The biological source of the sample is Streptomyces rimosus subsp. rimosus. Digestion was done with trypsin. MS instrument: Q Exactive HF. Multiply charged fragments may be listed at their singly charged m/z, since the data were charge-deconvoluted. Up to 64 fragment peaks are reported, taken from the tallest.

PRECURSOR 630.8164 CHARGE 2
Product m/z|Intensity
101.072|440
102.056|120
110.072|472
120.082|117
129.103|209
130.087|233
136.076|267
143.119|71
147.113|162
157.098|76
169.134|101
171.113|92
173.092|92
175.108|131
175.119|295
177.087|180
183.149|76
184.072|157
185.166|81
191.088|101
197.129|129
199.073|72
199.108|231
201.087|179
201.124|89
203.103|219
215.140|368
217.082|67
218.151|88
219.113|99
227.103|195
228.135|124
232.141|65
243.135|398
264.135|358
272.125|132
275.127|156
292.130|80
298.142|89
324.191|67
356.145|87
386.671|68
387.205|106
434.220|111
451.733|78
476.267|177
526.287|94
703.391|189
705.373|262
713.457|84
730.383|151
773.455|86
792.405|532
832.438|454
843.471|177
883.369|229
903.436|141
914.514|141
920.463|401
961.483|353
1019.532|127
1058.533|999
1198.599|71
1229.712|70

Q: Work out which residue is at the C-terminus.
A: Arginine, written R.

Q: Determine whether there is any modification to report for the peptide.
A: No modifications to list.

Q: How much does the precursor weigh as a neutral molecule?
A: 1259.618 Da, i.e. (m/z − 1.00728) × 2.

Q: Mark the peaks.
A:
y1 +R 175.12
y4 +AMV 476.27
y6 +NL 703.39
y7 +E 832.44
y8 +E 961.48
y9 +P 1058.53
b2 +TT 203.10
a2 175.11
PEE internal 356.15
imm. E 102.06

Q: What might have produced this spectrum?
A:
1. TTPEENLAMVR	confident

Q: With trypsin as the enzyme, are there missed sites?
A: The peptide contains none.

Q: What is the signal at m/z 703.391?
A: m/z 703.391, ion y6, the last 6 residues (NLAMVR), charge 1+.